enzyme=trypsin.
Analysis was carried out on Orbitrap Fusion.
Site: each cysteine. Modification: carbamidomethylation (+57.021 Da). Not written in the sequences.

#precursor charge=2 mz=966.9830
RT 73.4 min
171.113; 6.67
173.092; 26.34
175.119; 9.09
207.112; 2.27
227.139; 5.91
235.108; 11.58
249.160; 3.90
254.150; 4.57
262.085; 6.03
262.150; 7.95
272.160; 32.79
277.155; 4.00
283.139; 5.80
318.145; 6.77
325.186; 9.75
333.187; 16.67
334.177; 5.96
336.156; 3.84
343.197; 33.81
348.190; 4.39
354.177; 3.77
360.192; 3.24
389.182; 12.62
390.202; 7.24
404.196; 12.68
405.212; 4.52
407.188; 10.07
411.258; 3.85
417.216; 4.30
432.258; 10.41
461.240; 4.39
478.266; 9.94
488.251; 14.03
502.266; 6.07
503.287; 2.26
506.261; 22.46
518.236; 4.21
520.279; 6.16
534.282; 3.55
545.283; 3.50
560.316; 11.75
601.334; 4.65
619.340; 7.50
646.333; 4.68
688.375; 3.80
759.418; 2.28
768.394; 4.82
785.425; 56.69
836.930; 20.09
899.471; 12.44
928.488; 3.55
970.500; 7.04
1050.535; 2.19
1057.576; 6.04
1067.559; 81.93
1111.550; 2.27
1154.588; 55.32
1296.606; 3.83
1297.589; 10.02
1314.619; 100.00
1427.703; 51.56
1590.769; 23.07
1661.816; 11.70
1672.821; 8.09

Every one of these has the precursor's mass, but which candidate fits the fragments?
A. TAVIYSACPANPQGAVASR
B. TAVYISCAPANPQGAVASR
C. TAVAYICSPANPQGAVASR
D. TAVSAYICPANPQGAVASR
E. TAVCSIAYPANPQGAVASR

Candidate C. For the b and y ions, the match counts are 15 for A, 15 for B, 21 for C, 15 for D and 15 for E.

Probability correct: 99%
Fragment matches: {"int. AV": 171.113, "b_2": 173.092, "y_1": 175.119, "int. AY-CO": 207.112, "int. AY": 235.108, "int. YI-CO": 249.160, "b_3-H2O": 254.150, "y_2": 262.150, "b_3": 272.160, "int. YI": 277.155, "int. PAN": 283.139, "b_4-H2O": 325.186, "y_3": 333.187, "int. VAY": 334.177, "b_4": 343.197, "int. AYI": 348.190, "int. PQGA": 354.177, "int. AVAY": 405.212, "y_4": 432.258, "a_5": 478.266, "b_5-H2O": 488.251, "b_5": 506.261, "y_11^2": 534.282, "y_6": 560.316, "b_6-H2O": 601.334, "b_6": 619.340, "y_7": 688.375, "y_8-NH3": 768.394, "y_8": 785.425, "y_9": 899.471, "y_10": 970.500, "y_11-NH3": 1050.535, "y_11": 1067.559, "y_12": 1154.588, "y_13-H2O": 1296.606, "y_13-NH3": 1297.589, "y_13": 1314.619, "y_14": 1427.703, "y_15": 1590.769, "y_16": 1661.816}
Probable co-eluting peptide: TCPTCSGLGQIIKNPCK [z=2] - b_2 262.085, y_3 404.196, y_4 518.236, y_5 646.333, y_6 759.418, y_9 1057.576